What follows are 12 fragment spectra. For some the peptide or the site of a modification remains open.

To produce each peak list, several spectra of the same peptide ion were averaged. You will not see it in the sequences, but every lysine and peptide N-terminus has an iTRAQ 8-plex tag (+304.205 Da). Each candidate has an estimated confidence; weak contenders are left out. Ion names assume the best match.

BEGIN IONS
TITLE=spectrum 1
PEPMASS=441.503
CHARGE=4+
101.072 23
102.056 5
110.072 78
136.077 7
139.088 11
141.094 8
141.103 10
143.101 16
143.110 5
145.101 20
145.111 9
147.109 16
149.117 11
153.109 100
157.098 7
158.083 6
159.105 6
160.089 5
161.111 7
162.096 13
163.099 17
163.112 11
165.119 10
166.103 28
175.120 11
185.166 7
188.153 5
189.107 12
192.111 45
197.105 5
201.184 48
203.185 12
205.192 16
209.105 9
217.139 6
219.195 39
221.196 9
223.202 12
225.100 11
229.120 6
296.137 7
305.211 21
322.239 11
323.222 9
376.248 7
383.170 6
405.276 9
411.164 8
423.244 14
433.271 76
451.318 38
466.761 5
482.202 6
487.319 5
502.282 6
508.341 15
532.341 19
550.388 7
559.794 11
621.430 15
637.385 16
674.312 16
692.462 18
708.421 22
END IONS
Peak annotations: 451.318 [y1]; 508.341 [y2]; 637.385 [y3]; 708.421 [y4]; 423.244 [y5(2+)]; 466.761 [y6(2+)]; 502.282 [y7(2+)]; 559.794 [y8(2+)]; 433.271 [b1]; 532.341 [b2]; 405.276 [a1]; 296.137 [int ASH]; 411.164 [int DASH]; 101.072 [immonium Q]; 102.056 [immonium E]; 110.072 [immonium H]; 305.211 [whole tag]
Peptide call: QVIDASHAEGK
Confidence: very high

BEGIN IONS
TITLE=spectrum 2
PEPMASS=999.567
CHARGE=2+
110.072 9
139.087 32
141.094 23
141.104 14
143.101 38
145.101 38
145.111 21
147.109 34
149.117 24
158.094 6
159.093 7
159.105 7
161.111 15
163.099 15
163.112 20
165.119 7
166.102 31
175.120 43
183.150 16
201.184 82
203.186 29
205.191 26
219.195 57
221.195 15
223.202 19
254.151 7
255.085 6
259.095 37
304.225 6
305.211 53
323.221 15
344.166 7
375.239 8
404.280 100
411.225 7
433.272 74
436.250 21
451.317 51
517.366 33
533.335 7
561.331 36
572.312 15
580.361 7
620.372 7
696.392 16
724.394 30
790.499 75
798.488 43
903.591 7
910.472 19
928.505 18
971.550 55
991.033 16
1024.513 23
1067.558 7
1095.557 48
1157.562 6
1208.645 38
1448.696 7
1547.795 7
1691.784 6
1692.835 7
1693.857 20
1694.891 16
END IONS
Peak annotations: 451.317 [y1]; 580.361 [y2]; 790.499 [y4]; 903.591 [y5]; 433.272 [b1]; 561.331 [b2]; 724.394 [b3]; 910.472 [b4]; 1024.513 [b5]; 1095.557 [b6]; 1208.645 [b7]; 533.335 [a2]; 696.392 [a3]; 1067.558 [a6]; 159.093 [immonium W]; 305.211 [whole tag]
Peptide call: QQYWNALPLEK
Confidence: very high

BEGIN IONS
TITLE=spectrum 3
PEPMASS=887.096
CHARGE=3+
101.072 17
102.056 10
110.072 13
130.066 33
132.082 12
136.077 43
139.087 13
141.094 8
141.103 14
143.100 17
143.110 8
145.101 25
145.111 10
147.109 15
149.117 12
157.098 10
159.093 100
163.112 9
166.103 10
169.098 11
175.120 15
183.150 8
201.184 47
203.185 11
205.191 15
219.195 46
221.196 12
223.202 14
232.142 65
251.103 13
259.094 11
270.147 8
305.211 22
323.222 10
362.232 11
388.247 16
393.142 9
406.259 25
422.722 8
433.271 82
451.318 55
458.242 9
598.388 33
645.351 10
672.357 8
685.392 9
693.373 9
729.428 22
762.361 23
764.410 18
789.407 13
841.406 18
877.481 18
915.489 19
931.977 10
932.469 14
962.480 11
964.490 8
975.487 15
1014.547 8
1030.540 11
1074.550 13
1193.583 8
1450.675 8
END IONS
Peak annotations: 451.318 [y1]; 598.388 [y2]; 729.428 [y3]; 1030.540 [y5]; 1193.583 [y6]; 433.271 [b1]; 645.351 [b3]; 789.407 [b5]; 975.487 [b6]; 1074.550 [b7]; 393.142 [int NYN[+0.9840]]; 101.072 [immonium Q]; 136.077 [immonium Y]; 159.093 [immonium W]; 305.211 [whole tag]
Peptide call: QPDGSWVNYN[+0.9840]YDWMFK
Confidence: low
Other candidates: QPDGSWVN[+0.9840]YNYDWMFK, very low
Positional isomers that this scan does not fully resolve.

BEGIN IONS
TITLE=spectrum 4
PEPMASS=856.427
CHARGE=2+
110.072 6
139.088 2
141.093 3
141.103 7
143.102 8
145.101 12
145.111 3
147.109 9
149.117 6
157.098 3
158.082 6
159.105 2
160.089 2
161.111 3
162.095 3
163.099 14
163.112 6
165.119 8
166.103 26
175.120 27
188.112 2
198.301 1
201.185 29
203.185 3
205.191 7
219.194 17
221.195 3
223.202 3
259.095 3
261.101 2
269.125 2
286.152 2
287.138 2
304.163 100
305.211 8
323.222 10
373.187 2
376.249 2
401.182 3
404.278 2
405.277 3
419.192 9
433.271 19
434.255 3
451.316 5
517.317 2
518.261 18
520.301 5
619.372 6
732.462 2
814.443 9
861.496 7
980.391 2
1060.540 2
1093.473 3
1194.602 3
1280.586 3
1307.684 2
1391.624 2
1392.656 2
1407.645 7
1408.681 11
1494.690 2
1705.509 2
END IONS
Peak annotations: 175.120 [y1]; 304.163 [y2]; 419.192 [y3]; 518.261 [y4]; 980.391 [y8]; 1093.473 [y9]; 433.271 [b1]; 520.301 [b2]; 619.372 [b3]; 732.462 [b4]; 861.496 [b5]; 1194.602 [b8]; 1408.681 [b10]; 286.152 [y2-H2O]; 287.138 [y2-NH3]; 401.182 [y3-H2O]; 1391.624 [b10-NH3]; 405.277 [a1]; 305.211 [whole tag]
Peptide call: QSVLEMSDVN[+0.9840]ER
Confidence: very high

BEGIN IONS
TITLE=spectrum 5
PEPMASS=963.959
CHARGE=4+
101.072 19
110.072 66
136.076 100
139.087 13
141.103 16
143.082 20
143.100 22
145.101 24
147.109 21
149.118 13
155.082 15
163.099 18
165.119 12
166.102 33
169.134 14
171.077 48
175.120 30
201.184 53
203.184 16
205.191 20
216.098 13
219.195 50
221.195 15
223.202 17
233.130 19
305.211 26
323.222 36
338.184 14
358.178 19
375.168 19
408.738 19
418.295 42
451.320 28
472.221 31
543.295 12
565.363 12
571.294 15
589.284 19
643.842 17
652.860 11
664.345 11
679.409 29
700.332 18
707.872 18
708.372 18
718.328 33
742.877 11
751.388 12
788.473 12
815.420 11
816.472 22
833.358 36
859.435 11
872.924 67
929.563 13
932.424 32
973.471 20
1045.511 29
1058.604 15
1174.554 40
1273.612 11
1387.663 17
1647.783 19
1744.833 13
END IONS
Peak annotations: 175.120 [y1]; 338.184 [y2]; 589.284 [y4]; 718.328 [y5]; 833.358 [y6]; 932.424 [y7]; 1045.511 [y8]; 1174.554 [y9]; 1273.612 [y10]; 1387.663 [y11]; 1647.783 [y13]; 1744.833 [y14]; 872.924 [y14(2+)]; 418.295 [b1]; 565.363 [b2]; 679.409 [b3]; 816.472 [b4]; 408.738 [b4(2+)]; 929.563 [b5]; 1058.604 [b6]; 643.842 [b8(2+)]; 707.872 [b9(2+)]; 751.388 [b10(2+)]; 815.420 [b11(2+)]; 973.471 [b15(2+)]; 742.877 [b10-NH3(2+)]; 788.473 [a4]; 216.098 [int QS]; 358.178 [int YPP]; 375.168 [int PYN]; 472.221 [int PPYN]; 571.294 [int PPYNV]; 700.332 [int PPYNVE]; 101.072 [immonium Q]; 110.072 [immonium H]; 136.076 [immonium Y]; 305.211 [whole tag]; 708.372 [b9(2+)+i]
Peptide call: LFNHLENNQSQSN[+0.9840]GGYPPYNVELVDENHYR
Confidence: very high

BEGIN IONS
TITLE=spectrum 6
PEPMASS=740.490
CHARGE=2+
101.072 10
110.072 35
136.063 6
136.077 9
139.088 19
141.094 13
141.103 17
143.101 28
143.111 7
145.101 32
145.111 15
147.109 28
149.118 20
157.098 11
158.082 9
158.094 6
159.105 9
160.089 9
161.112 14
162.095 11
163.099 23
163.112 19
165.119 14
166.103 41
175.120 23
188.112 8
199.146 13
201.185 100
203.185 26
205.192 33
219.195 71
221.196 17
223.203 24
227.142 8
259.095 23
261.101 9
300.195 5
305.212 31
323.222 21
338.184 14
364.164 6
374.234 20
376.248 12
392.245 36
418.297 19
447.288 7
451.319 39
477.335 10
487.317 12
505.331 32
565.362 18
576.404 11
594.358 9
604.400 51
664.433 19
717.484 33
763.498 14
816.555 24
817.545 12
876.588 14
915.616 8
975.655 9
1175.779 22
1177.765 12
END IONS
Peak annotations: 451.319 [y1]; 565.362 [y2]; 664.433 [y3]; 763.498 [y4]; 876.588 [y5]; 975.655 [y6]; 392.245 [b1]; 505.331 [b2]; 604.400 [b3]; 717.484 [b4]; 816.555 [b5]; 915.616 [b6]; 487.317 [b2-H2O]; 477.335 [a2]; 576.404 [a3]; 305.212 [whole tag]; 817.545 [b5+i]
Peptide call: SLVIVVNK
Confidence: very high

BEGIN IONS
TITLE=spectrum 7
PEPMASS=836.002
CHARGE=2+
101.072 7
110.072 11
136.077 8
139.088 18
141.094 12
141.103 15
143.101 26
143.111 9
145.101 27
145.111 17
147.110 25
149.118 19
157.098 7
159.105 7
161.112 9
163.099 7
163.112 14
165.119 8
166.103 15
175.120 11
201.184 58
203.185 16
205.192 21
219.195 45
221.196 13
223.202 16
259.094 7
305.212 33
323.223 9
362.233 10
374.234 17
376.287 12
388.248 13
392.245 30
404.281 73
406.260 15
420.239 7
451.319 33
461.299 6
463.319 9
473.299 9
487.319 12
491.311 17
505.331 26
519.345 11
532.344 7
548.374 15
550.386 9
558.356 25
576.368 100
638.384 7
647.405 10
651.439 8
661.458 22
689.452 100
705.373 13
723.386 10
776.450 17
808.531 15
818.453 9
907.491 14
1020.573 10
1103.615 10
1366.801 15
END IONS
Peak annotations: 451.319 [y1]; 550.386 [y2]; 651.439 [y3]; 406.260 [b1]; 519.345 [b2]; 647.405 [b3]; 776.450 [b4]; 907.491 [b5]; 1020.573 [b6]; 1103.615 [b7-H2O]; 101.072 [immonium Q]; 305.212 [whole tag]
Peptide call: TLQEMLTVK
Confidence: high

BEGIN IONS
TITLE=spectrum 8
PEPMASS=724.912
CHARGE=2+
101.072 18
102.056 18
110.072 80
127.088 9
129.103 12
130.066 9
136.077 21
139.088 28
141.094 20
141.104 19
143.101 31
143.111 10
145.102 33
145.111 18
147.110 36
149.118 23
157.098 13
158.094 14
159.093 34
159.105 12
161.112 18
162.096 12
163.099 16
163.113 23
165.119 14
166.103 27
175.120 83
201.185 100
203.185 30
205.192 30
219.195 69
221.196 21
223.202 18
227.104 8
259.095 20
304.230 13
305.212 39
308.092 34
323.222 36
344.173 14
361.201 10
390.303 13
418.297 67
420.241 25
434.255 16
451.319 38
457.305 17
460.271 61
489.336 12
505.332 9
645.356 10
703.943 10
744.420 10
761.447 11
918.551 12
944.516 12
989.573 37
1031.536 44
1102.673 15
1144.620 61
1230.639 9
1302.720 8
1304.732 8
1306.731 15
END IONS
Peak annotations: 175.120 [y1]; 361.201 [y2]; 460.271 [y3]; 944.516 [y7]; 1031.536 [y8]; 418.297 [b1]; 505.332 [b2]; 761.447 [b4]; 989.573 [b6]; 158.094 [y1-NH3]; 344.173 [y2-NH3]; 744.420 [b4-NH3]; 390.303 [a1]; 101.072 [immonium Q]; 159.093 [immonium W]; 305.212 [whole tag]
Peptide call: LSQQIDVWR
Confidence: very high

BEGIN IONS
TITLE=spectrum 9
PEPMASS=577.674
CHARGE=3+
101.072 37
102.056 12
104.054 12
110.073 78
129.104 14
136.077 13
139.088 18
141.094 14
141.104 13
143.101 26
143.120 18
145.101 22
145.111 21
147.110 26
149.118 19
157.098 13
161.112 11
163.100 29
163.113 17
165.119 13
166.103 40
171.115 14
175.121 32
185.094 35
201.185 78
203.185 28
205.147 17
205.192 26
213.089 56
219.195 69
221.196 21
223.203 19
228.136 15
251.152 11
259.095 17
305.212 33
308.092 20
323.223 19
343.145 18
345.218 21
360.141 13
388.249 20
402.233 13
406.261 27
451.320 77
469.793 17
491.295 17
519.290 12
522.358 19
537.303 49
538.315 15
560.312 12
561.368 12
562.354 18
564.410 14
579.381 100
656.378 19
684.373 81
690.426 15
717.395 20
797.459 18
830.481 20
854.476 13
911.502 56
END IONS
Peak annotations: 451.320 [y1]; 522.358 [y2]; 579.381 [y3]; 406.261 [b1]; 537.303 [b2]; 684.373 [b3]; 797.459 [b4]; 854.476 [b5]; 911.502 [b6]; 561.368 [y3-H2O]; 562.354 [y3-NH3]; 519.290 [b2-H2O]; 656.378 [a3]; 228.136 [int IGG]; 101.072 [immonium Q]; 104.054 [immonium M]; 305.212 [whole tag]; 538.315 [b2+i]
Peptide call: TMFIGGLQGAK
Confidence: very high

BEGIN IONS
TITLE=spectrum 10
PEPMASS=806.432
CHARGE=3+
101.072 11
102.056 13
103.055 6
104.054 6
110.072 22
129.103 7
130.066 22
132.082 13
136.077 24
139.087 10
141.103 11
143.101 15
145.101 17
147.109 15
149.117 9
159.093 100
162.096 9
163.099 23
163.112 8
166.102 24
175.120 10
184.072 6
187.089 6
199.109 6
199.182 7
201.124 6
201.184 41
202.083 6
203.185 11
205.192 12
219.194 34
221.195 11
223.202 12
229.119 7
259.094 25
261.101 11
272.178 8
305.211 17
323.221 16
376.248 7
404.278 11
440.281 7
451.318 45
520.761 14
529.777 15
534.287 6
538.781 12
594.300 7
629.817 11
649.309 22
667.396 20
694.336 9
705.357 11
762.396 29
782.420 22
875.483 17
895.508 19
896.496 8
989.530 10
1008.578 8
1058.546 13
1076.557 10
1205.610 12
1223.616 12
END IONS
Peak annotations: 451.318 [y1]; 667.396 [y3]; 782.420 [y4]; 895.508 [y5]; 1008.578 [y6]; 534.287 [b2]; 649.309 [b3]; 762.396 [b4]; 875.483 [b5]; 989.530 [b6]; 1076.557 [b7]; 1223.616 [b8]; 1058.546 [b7-H2O]; 1205.610 [b8-H2O]; 102.056 [immonium E]; 159.093 [immonium W]; 305.211 [whole tag]
Peptide call: NDDLLNSFWLLDSEK
Confidence: very high

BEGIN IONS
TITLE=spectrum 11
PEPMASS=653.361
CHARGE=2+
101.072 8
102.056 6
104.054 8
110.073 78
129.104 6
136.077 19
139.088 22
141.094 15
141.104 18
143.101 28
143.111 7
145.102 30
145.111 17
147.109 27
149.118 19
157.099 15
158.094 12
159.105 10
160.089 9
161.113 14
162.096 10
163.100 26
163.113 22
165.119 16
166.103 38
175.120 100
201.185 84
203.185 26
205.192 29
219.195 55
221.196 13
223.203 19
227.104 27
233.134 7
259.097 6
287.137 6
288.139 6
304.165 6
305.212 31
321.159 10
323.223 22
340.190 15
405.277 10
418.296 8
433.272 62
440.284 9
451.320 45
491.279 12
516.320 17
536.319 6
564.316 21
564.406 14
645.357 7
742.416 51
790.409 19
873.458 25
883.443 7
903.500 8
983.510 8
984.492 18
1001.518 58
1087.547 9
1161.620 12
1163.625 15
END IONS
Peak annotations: 175.120 [y1]; 304.165 [y2]; 516.320 [y4]; 645.357 [y5]; 742.416 [y6]; 873.458 [y7]; 433.272 [b1]; 564.316 [b2]; 790.409 [b4]; 903.500 [b5]; 158.094 [y1-NH3]; 287.137 [y2-NH3]; 405.277 [a1]; 536.319 [a2]; 340.190 [int PEI]; 101.072 [immonium Q]; 102.056 [immonium E]; 104.054 [immonium M]; 305.212 [whole tag]
Peptide call: QMPEIVER
Confidence: very high

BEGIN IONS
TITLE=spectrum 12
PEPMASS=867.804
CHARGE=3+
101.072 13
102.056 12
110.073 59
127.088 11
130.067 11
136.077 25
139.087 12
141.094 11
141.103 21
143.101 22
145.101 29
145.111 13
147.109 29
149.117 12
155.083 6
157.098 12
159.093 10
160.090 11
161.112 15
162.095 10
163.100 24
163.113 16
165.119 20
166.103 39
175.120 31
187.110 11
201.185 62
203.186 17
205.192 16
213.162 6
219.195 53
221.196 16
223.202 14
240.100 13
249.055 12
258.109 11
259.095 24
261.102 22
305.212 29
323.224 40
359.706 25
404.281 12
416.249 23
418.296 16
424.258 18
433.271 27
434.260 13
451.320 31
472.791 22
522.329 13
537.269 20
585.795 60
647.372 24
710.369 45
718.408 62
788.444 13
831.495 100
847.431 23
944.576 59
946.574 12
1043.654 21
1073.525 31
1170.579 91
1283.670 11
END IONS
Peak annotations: 175.120 [y1]; 710.369 [y5]; 847.431 [y6]; 1073.525 [y8]; 537.269 [y8(2+)]; 1170.579 [y9]; 585.795 [y9(2+)]; 1283.670 [y10]; 433.271 [b1]; 647.372 [b3]; 718.408 [b4]; 831.495 [b5]; 944.576 [b6]; 1043.654 [b7]; 187.110 [int VS]; 213.162 [int IV]; 101.072 [immonium Q]; 102.056 [immonium E]; 110.073 [immonium H]; 136.077 [immonium Y]; 305.212 [whole tag]
Peptide call: QVDAIIVSTSLPPEHPFYQR
Confidence: very high

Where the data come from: In terms of species, the sample is from Escherichia coli. The technique used to fragment the peptides was HCD.